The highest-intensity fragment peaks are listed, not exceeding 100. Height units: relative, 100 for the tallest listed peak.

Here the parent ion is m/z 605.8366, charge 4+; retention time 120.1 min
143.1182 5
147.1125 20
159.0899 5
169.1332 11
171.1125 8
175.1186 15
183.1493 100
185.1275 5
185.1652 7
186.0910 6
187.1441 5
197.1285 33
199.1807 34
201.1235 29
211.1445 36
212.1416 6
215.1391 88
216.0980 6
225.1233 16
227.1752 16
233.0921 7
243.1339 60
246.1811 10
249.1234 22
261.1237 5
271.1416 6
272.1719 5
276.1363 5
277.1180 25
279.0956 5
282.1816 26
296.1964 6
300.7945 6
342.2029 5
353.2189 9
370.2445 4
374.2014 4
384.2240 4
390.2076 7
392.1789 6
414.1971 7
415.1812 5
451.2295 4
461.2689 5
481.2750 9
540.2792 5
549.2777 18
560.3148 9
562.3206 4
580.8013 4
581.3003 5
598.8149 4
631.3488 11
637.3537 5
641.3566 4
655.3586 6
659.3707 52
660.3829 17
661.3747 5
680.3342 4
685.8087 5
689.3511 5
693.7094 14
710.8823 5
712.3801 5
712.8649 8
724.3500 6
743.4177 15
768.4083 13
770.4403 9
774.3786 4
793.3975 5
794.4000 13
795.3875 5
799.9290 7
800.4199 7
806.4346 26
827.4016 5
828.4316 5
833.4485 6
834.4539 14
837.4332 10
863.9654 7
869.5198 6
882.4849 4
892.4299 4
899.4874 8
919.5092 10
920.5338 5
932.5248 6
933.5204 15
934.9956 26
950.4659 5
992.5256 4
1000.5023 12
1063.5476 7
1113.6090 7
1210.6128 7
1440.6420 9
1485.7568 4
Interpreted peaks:
- 147.11: y(1)
- 246.18: y(2)
- 461.27: y(4)
- 562.32: y(5)
- 659.37: y(6)
- 806.43: y(7)
- 919.51: y(8)
- 1113.61: y(9)
- 1485.76: y(12)
- 799.93: y(13)++
- 863.97: y(14)++
- 899.49: y(15)++
- 935.00: y(16)++
- 661.37: y(17)+++
- 693.71: y(18)+++
- 243.13: b(2)
- 342.20: b(3)
- 641.36: y(6)-H2O
- 225.12: b(2)-H2O
- 215.14: a(2)
- 271.14: internal-AAQ
- 282.18: internal-PIA
- 353.22: internal-PIAA
- 384.22: internal-IAAQ
- 414.20: internal-PTSQ
- 481.28: internal-PIAAQ
Candidate: ELVPIAAQLDKEH(cam)LFPTSQVK
Confidence: 0.70
Other candidates: ELVPIAAQLDK(cam)EHLFPTSQVK (prob. 0.15)
From protein: Short-chain specific acyl-CoA dehydrogenase, mitochondrial (Acads, P15651)
Residues: 52-72
Organism: Rattus norvegicus
Precursor neutral mass: 2419.317 Da

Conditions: organism=Rattus norvegicus. The sample: strain: Sprague-Dawley; material: liver; treatment: none (standard diet alone); dose: 0 mg/kg body weight; medium: standard diet; time: 12 weeks. Digestion: trypsin. Spectra from Q Exactive, fragmentation method HCD.